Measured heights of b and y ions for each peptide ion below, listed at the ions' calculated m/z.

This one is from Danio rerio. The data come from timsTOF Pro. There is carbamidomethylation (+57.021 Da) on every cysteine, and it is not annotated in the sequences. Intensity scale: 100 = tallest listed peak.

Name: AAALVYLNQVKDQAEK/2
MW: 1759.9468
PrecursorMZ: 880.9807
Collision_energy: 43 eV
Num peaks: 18
214.119 42 b3
276.155 11 y2
327.203 100 b4
347.193 28 y3
426.271 58 b5
475.251 10 y4
589.334 66 b6
590.278 12 y5
702.419 15 b7
718.373 36 y6
817.441 21 y7
944.520 10 b9
945.500 15 y8
1043.588 19 b10
1059.543 5 y9
1172.627 24 y10
1335.690 22 y11
1434.759 5 y12

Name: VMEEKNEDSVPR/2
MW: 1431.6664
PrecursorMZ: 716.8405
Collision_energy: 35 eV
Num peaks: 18
231.116 35 b2
272.172 90 y2
360.159 38 b3
371.240 22 y3
458.272 100 y4
489.201 63 b4
573.299 65 y5
617.296 43 b5
702.342 17 y6
731.339 24 b6
816.385 92 y7
860.382 9 b7
944.480 17 y8
975.409 60 b8
1062.441 17 b9
1073.522 49 y9
1161.509 32 b10
1202.565 35 y10

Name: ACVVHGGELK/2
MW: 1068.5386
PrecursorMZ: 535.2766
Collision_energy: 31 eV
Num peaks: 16
232.075 10 b2
260.197 19 y2
331.143 26 b3
389.239 11 y3
430.212 16 b4
446.261 32 y4
503.282 88 y5
567.271 26 b5
624.292 29 b6
640.341 100 y6
681.314 25 b7
739.410 47 y7
810.356 19 b8
838.478 13 y8
923.440 7 b9
998.509 14 y9

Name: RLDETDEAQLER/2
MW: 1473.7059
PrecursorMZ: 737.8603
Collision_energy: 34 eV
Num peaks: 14
304.162 47 y2
385.219 58 b3
417.246 14 y3
514.262 37 b4
615.310 29 b5
730.337 82 b6
745.384 100 y6
859.379 29 b7
930.416 24 b8
961.458 79 y8
1090.501 28 y9
1171.559 38 b10
1205.528 13 y10
1300.602 30 b11

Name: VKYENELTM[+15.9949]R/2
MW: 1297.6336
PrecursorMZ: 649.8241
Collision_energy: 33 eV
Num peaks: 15
228.171 20 b2
322.154 9 y2
391.234 36 b3
423.202 39 y3
520.277 24 b4
536.286 27 y4
634.320 7 b5
665.329 32 y5
763.362 18 b6
779.372 100 y6
876.446 8 b7
908.414 43 y7
977.494 6 b8
1071.478 42 y8
1199.573 3 y9

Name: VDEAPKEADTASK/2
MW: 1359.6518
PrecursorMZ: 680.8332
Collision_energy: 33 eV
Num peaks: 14
215.103 100 b2
305.182 44 y3
344.145 52 b3
406.230 70 y4
415.182 28 b4
521.257 20 y5
592.294 18 y6
640.330 52 b6
721.336 31 y7
769.373 12 b7
849.431 9 y8
946.484 48 y9
955.437 11 b9
1017.521 22 y10

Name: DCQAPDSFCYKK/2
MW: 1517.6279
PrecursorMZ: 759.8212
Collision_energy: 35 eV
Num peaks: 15
275.208 30 y2
276.065 65 b2
404.123 68 b3
438.271 11 y3
475.161 100 b4
572.213 5 b5
598.302 24 y4
687.240 18 b6
745.370 10 y5
774.272 15 b7
832.402 28 y6
947.429 20 y7
1044.482 30 y8
1115.519 13 y9
1243.578 6 y10

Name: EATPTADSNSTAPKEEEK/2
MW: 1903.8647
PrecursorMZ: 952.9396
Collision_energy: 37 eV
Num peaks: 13
302.135 75 b3
405.198 18 y3
500.235 73 b5
534.241 100 y4
571.272 47 b6
686.299 18 b7
759.388 100 y6
830.425 75 y7
887.374 43 b9
931.473 20 y8
1018.505 22 y9
1075.454 73 b11
1334.607 18 y12

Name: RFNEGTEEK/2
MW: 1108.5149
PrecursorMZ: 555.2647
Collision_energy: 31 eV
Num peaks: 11
276.155 73 y2
405.198 7 y3
418.220 16 b3
506.246 24 y4
547.262 35 b4
604.284 24 b5
705.331 33 b6
806.353 100 y7
834.374 41 b7
953.421 7 y8
963.417 33 b8

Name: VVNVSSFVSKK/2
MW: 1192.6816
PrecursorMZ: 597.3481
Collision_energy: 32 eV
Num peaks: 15
199.144 24 b2
275.208 35 y2
313.187 100 b3
362.240 60 y3
412.255 7 b4
461.308 63 y4
499.287 42 b5
586.320 16 b6
608.377 49 y5
695.409 47 y6
733.388 40 b7
782.441 96 y7
881.509 31 y8
995.552 43 y9
1094.620 8 y10